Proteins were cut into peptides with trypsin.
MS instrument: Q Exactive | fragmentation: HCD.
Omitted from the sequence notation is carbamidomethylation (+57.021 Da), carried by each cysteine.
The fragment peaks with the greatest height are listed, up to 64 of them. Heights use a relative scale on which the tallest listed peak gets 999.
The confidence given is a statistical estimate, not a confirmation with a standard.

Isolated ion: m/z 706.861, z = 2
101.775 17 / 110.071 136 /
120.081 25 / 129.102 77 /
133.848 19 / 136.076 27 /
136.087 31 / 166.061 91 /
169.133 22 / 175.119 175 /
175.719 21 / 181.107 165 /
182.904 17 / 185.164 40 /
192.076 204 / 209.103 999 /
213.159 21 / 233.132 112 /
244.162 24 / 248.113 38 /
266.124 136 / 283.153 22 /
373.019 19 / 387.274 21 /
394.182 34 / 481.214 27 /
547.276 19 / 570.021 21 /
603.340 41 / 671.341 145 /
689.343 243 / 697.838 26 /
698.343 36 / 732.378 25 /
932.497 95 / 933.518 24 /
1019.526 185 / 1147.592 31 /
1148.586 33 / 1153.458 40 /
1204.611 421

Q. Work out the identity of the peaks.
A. 110.071 -> imm. H, 175.119 -> y1, 181.107 -> a2, 185.164 -> int. LV-CO, 209.103 -> b2, 213.159 -> int. LV, 248.113 -> b3-H2O, 266.124 -> b3, 387.274 -> y3, 394.182 -> b4, 481.214 -> b5, 603.340 -> y5, 671.341 -> y12²⁺, 698.343 -> p-NH3²⁺, 732.378 -> y6, 932.497 -> y8, 1019.526 -> y9, 1147.592 -> y10, 1148.586 -> y10 iso1, 1204.611 -> y11

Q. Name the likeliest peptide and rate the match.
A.
  AHGQSSLESELVR - almost certain

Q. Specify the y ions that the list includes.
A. y1, y3, y5, y6, y8, y9, y10, y11 and y12.

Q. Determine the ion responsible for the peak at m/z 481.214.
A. The signal at m/z 481.214 corresponds to b5, namely the first 5 residues (AHGQS), charge 1+.

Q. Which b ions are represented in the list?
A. b2, b3, b4 and b5.